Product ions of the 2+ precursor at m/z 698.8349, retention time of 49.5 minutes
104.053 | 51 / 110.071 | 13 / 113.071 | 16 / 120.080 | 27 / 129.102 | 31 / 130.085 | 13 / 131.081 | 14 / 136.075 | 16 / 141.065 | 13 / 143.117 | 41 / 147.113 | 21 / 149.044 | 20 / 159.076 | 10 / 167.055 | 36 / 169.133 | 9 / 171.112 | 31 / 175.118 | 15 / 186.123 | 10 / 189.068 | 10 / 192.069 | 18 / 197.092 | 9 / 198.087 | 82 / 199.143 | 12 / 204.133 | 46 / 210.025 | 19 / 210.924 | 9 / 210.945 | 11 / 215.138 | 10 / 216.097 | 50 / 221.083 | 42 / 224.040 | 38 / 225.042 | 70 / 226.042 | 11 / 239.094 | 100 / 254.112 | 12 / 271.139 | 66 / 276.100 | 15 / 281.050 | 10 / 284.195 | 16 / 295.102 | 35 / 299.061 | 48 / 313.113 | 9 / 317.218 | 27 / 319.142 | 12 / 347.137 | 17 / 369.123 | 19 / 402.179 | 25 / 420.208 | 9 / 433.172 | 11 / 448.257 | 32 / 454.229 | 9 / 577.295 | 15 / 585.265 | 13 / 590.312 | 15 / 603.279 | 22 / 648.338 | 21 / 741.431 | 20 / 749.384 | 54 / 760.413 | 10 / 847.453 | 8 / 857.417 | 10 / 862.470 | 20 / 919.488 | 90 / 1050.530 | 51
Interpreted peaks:
104.053 immonium M
129.102 y1-H2O
130.085 y1-NH3
131.081 a2
141.065 b2-H2O
147.113 y1
159.076 b2
186.123 y2-H2O
198.087 b3-H2O
204.133 y2
216.097 b3
276.100 int SGM
317.218 y3
319.142 a4
347.137 b4
433.172 int TAEM
448.257 y4
577.295 y5
648.338 y6
749.384 y7
862.470 y8
919.488 y9
1050.530 y10
First choice: ASGMMGLTAEMLGK [firm]
PTMs: none
Theoretical neutral mass: 1395.6560 Da
Precursor mass error: -0.6 ppm
Share of listed intensity explained: 43%
Bonds covered: 12 of 13
Measured neutral mass: 1395.655 Da

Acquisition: The protease here was trypsin. These spectra were measured on Q Exactive HF.